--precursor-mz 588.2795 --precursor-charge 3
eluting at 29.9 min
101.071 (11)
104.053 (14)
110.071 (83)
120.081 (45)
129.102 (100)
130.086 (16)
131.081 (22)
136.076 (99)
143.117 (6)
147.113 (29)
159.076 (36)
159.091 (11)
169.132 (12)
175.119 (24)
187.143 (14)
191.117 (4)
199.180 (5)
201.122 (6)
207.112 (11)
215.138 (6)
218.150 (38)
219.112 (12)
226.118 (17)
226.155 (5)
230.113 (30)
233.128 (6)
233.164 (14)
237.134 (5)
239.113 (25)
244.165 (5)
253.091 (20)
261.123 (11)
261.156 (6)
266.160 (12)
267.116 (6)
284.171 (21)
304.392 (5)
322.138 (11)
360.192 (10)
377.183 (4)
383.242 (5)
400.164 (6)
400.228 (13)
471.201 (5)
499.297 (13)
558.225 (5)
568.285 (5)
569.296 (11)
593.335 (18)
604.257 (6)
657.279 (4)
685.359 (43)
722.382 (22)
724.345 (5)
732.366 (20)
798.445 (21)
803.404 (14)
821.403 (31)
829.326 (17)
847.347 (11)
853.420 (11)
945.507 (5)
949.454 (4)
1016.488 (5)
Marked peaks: 147.113 y1 +K | 284.171 y2 +H | 383.242 y3 +V | 569.296 y5 +AD | 732.366 y6 +Y | 803.404 y7 +A | 253.091 b2 +DH | 400.164 b3 +F | 471.201 b4 +A | 558.225 b5 +S | 847.347 b8 +MGT | 129.102 y1-H2O | 130.086 y1-NH3 | 266.160 y2-H2O | 829.326 b8-H2O | 104.053 imm(M) | 110.071 imm(H) | 120.081 imm(F) | 136.076 imm(Y)
Top hit: DHFASMGTIAYADVHK
Confidence: 99%
Mass error: +1.3 ppm | Cleavages seen: 11 of 15 | Source protein: RRM domain-containing protein (PCOR1329_LOCUS31223, A0ABN9SPA7) | Position in protein: 255-270 | Neutral mass: 1761.817 Da | Order taken from the database: D1-H2, M6-T8, A12-D13

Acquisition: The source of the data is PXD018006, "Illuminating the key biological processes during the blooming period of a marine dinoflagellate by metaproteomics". Taxonomy: Prorocentrum donghaiense. Digestion was done with trypsin. Acquired on Q Exactive HF with HCD.